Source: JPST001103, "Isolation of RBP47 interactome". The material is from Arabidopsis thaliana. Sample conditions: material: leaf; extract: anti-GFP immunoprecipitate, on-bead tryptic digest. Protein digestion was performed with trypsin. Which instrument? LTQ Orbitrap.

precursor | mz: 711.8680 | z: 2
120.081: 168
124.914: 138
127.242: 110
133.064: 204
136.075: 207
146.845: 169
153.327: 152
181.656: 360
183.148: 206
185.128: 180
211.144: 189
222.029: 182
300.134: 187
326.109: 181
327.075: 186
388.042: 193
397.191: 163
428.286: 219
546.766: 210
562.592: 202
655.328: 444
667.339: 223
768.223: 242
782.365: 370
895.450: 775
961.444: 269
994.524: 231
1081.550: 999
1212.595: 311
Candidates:
- LPMSVIDDYTIR | 99%
Mods: none
Chemical formula: C63H103N15O20S
Calculated monoisotopic mass: 1421.7225 Da
Cleavages seen: 7 of 11
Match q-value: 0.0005
Source protein: NAD(P)H-quinone oxidoreductase subunit I, chloroplastic (ndhI, P56755)
Order not shown by the fragments: D8-R12
Assignments:
mz,ion
136.075,imm(Y)
183.148,a_2
211.144,b_2
655.328,y_11²⁺
667.339,y_5
782.365,y_6
895.450,y_7
994.524,y_8
1081.550,y_9
1212.595,y_10